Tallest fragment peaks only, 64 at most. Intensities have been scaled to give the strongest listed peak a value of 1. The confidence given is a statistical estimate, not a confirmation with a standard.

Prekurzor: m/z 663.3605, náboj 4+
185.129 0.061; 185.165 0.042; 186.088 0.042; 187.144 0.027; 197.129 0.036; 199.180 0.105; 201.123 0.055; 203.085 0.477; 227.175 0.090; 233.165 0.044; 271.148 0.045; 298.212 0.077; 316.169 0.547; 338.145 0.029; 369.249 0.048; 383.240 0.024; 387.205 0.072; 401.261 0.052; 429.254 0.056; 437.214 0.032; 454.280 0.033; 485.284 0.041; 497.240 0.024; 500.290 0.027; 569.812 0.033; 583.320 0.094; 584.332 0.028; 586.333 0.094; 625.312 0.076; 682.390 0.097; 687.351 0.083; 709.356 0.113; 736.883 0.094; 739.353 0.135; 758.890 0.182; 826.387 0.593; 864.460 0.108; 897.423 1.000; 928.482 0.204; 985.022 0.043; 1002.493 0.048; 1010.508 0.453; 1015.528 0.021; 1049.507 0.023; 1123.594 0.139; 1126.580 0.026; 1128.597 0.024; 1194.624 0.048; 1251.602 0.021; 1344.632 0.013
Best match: AALEEFSRVREEVPLELVEAHVK, 0.90
Mods: none
Calculated mass: 2649.4126 Da
Backbone bonds with an ion: 7 of 22
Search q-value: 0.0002
Species: Mus musculus
Annotation:
383.240  y3
454.280  y4
583.320  y5
682.390  y6
709.356  b12²⁺
758.890  b13²⁺
928.482  b16²⁺
985.022  b17²⁺
1194.624  b21-NH3²⁺
Likely co-fragmented peptide: MALLASNSCFIR, charge 2, m/z 663.34; its peaks: b2 203.085, b3 316.169, b4 429.254, b5 500.290, y5 625.312, y6 739.353, y7 826.387, y8 897.423, y9 1010.508, y10 1123.594

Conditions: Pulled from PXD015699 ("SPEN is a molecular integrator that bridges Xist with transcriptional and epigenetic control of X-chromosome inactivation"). Sample organism: Mus musculus. The study asks how the Xist-binding protein SPEN mediates gene silencing during X-chromosome loss of activity in mouse embryos and embryonic stem cells. Proteomics after GFP-trap pull-down from nuclear extracts was used to identify protein partners of SPEN's SPOC domain. The sample: material: nuclear extract; extract: GFP-trap immunoprecipitate. Protease for the digest: trypsin. Spectra from Q Exactive HF-X, fragmentation method HCD.